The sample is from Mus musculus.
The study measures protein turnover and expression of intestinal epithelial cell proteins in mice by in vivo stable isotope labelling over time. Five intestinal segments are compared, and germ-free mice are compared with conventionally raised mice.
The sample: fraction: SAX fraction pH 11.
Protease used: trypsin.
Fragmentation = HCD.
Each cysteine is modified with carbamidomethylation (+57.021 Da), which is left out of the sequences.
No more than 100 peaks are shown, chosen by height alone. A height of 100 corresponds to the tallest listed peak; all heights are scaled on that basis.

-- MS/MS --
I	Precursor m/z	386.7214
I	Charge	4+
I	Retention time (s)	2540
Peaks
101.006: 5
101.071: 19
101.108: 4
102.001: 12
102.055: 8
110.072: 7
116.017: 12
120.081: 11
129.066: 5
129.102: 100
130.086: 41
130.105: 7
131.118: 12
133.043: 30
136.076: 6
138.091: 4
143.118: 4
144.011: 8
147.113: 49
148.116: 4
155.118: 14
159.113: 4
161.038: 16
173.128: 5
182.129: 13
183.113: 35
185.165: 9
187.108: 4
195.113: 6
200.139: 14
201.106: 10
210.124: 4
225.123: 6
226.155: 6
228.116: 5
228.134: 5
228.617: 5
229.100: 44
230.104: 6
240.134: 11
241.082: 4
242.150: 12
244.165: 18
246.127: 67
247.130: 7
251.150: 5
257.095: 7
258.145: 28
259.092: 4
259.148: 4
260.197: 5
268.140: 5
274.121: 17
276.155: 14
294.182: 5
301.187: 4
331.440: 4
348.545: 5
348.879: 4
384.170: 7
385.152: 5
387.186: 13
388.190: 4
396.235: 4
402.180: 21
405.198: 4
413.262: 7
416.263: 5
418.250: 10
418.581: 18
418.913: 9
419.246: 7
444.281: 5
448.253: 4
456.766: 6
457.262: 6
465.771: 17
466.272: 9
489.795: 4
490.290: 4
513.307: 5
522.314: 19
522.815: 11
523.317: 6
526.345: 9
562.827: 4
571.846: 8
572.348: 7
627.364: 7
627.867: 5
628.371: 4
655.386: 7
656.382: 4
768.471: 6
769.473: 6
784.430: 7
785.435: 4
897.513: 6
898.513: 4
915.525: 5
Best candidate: CLQVLQRKIEEK (99%)
PTMs: only the fixed ones
Calculated mass: 1542.8552 Da
Matched intensity: 53%
Backbone bonds with an ion: 7 of 11
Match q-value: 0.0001
Protein: Thiamine pyrophosphokinase 1 (Tpk1, Q9R0M5)
Location: 104-115
Protein's organism: Mus musculus
Measured neutral mass: 1542.856 Da
Order not shown by the fragments: C1-L2, Q6-I9
Fragment ions:
- immonium Q, 101.071
- immonium K, 101.108
- immonium E, 102.055
- y1-H2O, 129.102
- y1-NH3, 130.086
- y1-H2O isotope, 130.105
- a1, 133.043
- y1, 147.113
- y1 isotope, 148.116
- a2, 246.127
- a2 isotope, 247.130
- y2-H2O, 258.145
- y2-H2O isotope, 259.148
- b2, 274.121
- y2, 276.155
- y8 3+, 348.545
- y8 3+ isotope, 348.879
- b3-H2O, 384.170
- y3-H2O, 387.186
- y3-H2O isotope, 388.190
- b3, 402.180
- y3, 405.198
- internal QRK, 413.262
- y7-H2O 2+, 456.766
- y7-NH3 2+, 457.262
- y7 2+, 465.771
- y7 2+ isotope, 466.272
- y8-H2O 2+, 513.307
- y8 2+, 522.314
- y8 2+ isotope, 522.815
- y8 2+ 2nd isotope, 523.317
- internal LQRK, 526.345
- y9 2+, 571.846
- y9 2+ isotope, 572.348
- y10-NH3 2+, 627.364
- y10-NH3 2+ isotope, 627.867
- y10-NH3 2+ 2nd isotope, 628.371